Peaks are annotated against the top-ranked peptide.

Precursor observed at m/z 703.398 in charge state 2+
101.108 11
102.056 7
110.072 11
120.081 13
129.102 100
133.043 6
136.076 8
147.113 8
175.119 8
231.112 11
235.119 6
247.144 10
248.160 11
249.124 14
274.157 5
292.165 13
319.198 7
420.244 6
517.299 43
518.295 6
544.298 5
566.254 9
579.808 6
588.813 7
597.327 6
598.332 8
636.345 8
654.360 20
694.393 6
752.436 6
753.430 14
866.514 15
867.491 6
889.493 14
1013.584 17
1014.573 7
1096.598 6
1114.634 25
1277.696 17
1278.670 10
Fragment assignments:
m/z 147.113: y1 +K
m/z 248.160: y2 +T
m/z 319.198: y3 +A
m/z 420.244: y4 +T
m/z 517.299: y5 +P
m/z 654.360: y6 +H
m/z 753.430: y7 +V
m/z 866.514: y8 +L
m/z 1013.584: y9 +F
m/z 1114.634: y10 +T
m/z 1277.696: y11 +Y
m/z 292.165: b2 +KY
m/z 752.436: b6
m/z 889.493: b7 +H
m/z 544.298: b9^2 +PT
m/z 129.102: y1-H2O
m/z 1096.598: y10-H2O
m/z 274.157: b2-H2O
m/z 636.345: b5-NH3
m/z 101.108: a1
m/z 694.393: prec-H2O^2
m/z 231.112: TF-H2O internal
m/z 235.119: HP internal
m/z 249.124: TF internal
m/z 110.072: H immonium
m/z 120.081: F immonium
m/z 136.076: Y immonium
Leading candidate: KYTFLVHPTATK
Confidence: 0.99
Intensity explained: 81%; Cleavages seen: 11 of 11; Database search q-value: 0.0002; Source protein: Large ribosomal subunit protein uL23 (rplW, B0MGT9); Position in protein: 27-38; Organism: Anaerostipes caccae; Order taken from the database: none

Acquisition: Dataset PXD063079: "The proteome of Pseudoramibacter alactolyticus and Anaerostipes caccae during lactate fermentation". Organisms in this study: Anaerostipes caccae and Pseudoramibacter alactolyticus. Proteins were digested with trypsin. How were the spectra acquired? On Q Exactive, using HCD.